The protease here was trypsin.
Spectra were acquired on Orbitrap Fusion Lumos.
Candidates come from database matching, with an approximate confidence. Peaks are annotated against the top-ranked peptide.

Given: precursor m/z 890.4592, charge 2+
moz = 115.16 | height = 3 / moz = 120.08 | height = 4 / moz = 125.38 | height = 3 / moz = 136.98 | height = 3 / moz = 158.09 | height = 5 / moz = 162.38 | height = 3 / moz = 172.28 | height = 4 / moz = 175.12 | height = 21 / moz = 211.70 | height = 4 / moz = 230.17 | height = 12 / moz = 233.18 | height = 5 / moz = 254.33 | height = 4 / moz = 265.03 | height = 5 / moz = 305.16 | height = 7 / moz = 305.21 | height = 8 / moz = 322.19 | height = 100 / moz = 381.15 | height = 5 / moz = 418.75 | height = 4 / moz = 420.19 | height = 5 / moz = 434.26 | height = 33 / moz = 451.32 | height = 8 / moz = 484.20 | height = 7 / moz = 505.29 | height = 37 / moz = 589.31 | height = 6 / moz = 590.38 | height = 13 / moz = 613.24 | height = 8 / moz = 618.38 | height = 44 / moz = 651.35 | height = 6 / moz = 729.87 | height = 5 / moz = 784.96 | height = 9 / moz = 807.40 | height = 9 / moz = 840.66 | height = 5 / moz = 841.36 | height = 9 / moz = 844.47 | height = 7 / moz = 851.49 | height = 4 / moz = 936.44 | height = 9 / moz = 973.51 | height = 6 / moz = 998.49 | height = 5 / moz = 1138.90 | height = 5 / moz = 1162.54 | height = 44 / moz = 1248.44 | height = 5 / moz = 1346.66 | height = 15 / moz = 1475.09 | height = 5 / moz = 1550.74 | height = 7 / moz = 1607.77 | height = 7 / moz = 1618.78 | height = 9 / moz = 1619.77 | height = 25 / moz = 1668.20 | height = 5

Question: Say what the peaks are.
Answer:
175.12 → y1 +R
322.19 → y2 +F
807.40 → y6
936.44 → y7 +E
1162.54 → y9 +PE
1346.66 → y11 +AI
434.26 → b1 +(+304.21)-E
505.29 → b2 +A
618.38 → b3 +I
844.47 → b5 +PE
973.51 → b6 +E
158.09 → y1-17
305.16 → y2-17
420.19 → y3-17
590.38 → a3
484.20 → PEEQ internal
613.24 → PEEQE internal
120.08 → Imm-F
305.21 → cleaved tag

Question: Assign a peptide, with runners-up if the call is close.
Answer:
1. (+304.21)-EAIPEEQELDFR	99%

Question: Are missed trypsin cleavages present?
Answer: None were missed.